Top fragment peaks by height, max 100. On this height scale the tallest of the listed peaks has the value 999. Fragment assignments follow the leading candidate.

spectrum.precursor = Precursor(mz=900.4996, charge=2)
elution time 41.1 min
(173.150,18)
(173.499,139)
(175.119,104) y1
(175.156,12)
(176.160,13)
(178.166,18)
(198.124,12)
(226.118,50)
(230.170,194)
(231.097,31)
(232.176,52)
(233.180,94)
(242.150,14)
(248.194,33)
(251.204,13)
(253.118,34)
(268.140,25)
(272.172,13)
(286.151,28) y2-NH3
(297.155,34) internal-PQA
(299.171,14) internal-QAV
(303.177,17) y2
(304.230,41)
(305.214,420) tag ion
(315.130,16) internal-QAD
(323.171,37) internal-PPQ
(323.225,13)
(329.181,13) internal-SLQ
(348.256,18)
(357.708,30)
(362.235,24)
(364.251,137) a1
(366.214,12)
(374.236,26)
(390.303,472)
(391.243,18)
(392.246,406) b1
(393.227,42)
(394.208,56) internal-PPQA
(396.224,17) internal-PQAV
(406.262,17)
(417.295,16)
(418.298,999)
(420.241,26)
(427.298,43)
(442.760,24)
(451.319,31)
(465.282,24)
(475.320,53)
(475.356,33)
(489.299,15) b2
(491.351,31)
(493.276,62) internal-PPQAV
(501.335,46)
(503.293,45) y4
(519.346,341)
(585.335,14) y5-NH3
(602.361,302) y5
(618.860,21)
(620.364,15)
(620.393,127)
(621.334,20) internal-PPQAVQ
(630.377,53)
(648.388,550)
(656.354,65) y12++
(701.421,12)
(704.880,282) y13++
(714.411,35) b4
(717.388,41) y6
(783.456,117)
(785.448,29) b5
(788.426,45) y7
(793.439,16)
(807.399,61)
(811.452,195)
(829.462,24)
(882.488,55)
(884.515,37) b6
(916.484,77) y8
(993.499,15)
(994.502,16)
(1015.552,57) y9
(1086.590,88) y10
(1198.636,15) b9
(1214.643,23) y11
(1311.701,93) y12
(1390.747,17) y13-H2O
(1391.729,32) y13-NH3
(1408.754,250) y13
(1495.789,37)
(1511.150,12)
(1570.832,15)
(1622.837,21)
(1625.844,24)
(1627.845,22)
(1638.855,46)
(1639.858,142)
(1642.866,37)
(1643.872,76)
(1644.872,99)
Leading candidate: [TMTpro]-SPPQAVQADVSLQR
Conf.: confident
Alternative assignments: none found
Modifications: a TMTpro tag on the N-terminus; Monoisotopic mass: 1798.9862 Da; Precursor mass error: -0.9 ppm; Intensity explained: 37%; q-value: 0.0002; Protein: Receptor-type tyrosine-protein phosphatase-like N (Ptprn, Q63259); Residues: 327-340; Organism: Rattus norvegicus

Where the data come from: Derived from Rattus norvegicus. The sample: material: whole brain. The peptides result from digestion with trypsin. Acquisition details: instrument Orbitrap Fusion, fragmentation HCD.